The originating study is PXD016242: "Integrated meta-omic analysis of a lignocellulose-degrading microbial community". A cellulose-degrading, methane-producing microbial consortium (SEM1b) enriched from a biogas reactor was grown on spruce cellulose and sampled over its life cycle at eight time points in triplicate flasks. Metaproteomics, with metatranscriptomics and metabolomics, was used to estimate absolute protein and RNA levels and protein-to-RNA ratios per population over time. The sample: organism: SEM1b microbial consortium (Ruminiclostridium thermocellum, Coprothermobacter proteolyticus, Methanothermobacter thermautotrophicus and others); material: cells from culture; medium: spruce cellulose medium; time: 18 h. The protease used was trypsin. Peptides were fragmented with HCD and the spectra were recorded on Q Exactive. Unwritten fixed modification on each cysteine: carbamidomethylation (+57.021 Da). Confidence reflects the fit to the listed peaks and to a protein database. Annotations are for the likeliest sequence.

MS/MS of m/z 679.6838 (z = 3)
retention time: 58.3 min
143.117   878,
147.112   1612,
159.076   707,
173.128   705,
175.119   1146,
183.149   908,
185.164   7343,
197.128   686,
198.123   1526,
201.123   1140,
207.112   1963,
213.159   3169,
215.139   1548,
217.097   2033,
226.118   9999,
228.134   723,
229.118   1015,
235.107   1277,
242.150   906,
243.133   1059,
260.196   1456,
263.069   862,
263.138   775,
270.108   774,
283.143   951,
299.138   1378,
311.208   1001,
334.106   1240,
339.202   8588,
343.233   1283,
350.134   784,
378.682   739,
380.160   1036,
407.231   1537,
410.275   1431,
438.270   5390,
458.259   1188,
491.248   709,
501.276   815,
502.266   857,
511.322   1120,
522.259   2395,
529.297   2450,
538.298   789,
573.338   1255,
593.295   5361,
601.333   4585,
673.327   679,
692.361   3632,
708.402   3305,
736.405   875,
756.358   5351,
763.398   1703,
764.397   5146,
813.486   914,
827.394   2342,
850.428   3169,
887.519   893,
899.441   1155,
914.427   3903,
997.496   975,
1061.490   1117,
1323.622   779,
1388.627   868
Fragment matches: y1 +K 147.112, y2 +L 260.196, y3 +M(+15.99) 407.231, y4 +D 522.259, y5 +A 593.295, y6 +Y 756.358, y6 2+ 378.682, y7 +A 827.394, y8 +S 914.427, y9 +F 1061.490, b2 +LV 213.159, b4 +PQ 438.270, b7 +IVY 813.486, y3-CH4SO 343.233, y4-CH4SO 458.259, y5-CH4SO 529.297, y6-CH4SO 692.361, y7-CH4SO 763.398, y8-CH4SO 850.428, y9-CH4SO 997.496, y11-CH4SO 1323.622, a2 185.164, a4 410.275, int(ADM(+15.99)) 334.106, int(PQI) 339.202, int(YAD) 350.134, int(PQIVY) 601.333, int(PQIVYY) 764.397
Call: LVPQIVYYFSAYADM(+15.99)LK, 0.99
Molecular formula: C98H145N19O26S | Calculated mass: 2036.0329 Da | Error: -1.6 ppm | Intensity explained: 62% | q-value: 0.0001 | Protein: Threonine synthase (Cthe_1381, A3DF84) | Position in protein: 235-251 | Protein's organism: Acetivibrio thermocellus